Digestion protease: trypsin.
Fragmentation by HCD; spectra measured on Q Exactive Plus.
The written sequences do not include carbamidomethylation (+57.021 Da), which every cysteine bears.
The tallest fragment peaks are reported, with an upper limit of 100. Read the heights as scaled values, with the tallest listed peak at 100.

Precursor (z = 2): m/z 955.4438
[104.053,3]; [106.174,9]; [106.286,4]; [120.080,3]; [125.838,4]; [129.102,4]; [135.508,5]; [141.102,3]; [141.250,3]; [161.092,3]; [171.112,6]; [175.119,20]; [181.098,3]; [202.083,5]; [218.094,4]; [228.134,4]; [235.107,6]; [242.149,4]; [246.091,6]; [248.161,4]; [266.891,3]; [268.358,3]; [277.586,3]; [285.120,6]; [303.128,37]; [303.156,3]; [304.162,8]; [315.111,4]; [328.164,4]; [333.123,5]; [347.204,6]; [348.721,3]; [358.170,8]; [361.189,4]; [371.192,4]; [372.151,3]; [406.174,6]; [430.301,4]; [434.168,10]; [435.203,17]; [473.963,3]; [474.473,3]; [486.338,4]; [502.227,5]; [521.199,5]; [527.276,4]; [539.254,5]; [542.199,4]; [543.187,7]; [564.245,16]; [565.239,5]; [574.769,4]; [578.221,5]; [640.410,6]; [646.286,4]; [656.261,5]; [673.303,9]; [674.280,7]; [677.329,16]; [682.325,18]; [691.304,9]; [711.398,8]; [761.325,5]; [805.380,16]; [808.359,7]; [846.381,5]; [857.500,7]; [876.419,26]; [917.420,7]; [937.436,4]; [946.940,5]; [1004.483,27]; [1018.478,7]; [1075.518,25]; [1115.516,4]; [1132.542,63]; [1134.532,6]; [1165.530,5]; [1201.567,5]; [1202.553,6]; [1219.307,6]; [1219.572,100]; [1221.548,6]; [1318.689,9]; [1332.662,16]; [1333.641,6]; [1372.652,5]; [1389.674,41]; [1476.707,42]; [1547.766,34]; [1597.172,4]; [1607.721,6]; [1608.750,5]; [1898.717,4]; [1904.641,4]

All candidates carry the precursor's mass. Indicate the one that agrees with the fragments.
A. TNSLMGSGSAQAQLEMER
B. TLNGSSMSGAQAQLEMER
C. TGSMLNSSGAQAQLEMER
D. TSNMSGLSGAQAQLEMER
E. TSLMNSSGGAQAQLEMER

Result: D, TSNMSGLSGAQAQLEMER.

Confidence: almost certain, 99%
Fragment matches:
imm. M	104.053
a2	161.092
int. GL	171.112
y1	175.119
int. SN	202.083
int. NM-CO	218.094
int. QL	242.149
int. NM	246.091
b3-H2O	285.120
b3	303.128
y2	304.162
int. SNM-H2O	315.111
int. SNM	333.123
int. QLE	371.192
a4	406.174
b4	434.168
y3	435.203
b5	521.199
y4	564.245
b6	578.221
b7-H2O	673.303
b7-NH3	674.280
y5	677.329
b7	691.304
b8-NH3	761.325
y6	805.380
y7	876.419
p-NH3++	946.940
y8	1004.483
y9	1075.518
y10-NH3	1115.516
y10	1132.542
y11-H2O	1201.567
y11-NH3	1202.553
y11	1219.572
y12	1332.662
y13-NH3	1372.652
y13	1389.674
y14	1476.707
y15	1607.721